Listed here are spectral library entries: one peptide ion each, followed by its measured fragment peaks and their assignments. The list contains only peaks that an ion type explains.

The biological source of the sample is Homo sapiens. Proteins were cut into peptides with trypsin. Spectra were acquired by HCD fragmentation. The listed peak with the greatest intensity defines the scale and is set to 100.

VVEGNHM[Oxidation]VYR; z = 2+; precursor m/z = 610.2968
171.149	100	a2
175.119	18	y1
199.144	47	b2
338.183	18	y2
437.250	10	y3
520.286	6	y4-CH4SO
560.767	7	y9^2+
578.302	36	parent-CH4SO^2+
584.284	6	y4
657.347	7	y5-CH4SO
721.347	9	y5
783.340	7	b7
828.409	17	y7-CH4SO
892.410	26	y7
1021.447	57	y8
Estimated confidence: almost certain

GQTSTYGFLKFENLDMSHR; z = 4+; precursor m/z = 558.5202
101.072	6	Imm-Q
102.055	13	Imm-E
104.053	10	Imm-M
110.072	29	Imm-H
120.081	98	Imm-F
136.076	100	Imm-Y
158.093	7	a2
169.061	34	b2-NH3
175.119	42	y1
186.087	31	b2
312.178	9	y2
368.160	8	internal-YGF
399.209	22	y3
530.251	40	y4
638.814	8	y10^2+
645.275	34	y5
695.350	6	y11^2+
758.359	10	y6
872.400	12	y7
1001.448	14	y8
1148.519	20	y9
Estimated confidence: almost certain